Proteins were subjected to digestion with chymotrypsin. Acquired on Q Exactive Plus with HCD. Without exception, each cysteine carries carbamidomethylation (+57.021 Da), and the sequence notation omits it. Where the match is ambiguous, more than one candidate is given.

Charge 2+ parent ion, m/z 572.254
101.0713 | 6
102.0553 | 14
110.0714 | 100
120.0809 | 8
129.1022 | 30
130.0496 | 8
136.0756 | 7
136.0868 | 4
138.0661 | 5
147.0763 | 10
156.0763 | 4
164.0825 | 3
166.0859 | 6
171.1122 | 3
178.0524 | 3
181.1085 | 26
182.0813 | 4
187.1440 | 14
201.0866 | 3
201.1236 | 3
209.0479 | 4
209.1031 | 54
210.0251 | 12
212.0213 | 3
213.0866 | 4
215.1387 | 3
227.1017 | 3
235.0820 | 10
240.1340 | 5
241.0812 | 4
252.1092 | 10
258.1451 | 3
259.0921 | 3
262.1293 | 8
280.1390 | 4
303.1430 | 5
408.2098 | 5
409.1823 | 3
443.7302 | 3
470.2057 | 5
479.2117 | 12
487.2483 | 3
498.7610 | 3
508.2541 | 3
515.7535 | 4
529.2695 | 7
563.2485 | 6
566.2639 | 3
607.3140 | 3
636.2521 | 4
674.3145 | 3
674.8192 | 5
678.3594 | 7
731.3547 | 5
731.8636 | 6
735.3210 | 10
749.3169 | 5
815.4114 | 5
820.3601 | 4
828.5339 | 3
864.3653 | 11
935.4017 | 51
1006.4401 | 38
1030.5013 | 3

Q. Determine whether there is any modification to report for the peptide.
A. Nope.

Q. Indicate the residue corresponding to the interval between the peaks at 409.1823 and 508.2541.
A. Observed difference: 99.0718. Matching residue: valine (V). Residue mass: 99.0684.

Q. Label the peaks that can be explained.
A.
ion	m/z
y4	636.2521
y5	735.3210
y6	864.3653
y7	935.4017
y8	1006.4401
b2	209.1031
b3	280.1390
b4	409.1823
b5	508.2541
b8++	470.2057
b3-H2O	262.1293
a2	181.1085
precursor-H2O++	563.2485
AE internal	201.0866
immonium E	102.0553
immonium H	110.0714

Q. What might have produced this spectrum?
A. {"HAAEVCRDW": 0.99}

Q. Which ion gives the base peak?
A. m/z 110.0714 is immonium H: the immonium ion of histidine.

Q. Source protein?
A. F-box only protein 41 (FBXO41, Q8TF61), residues 571 to 579.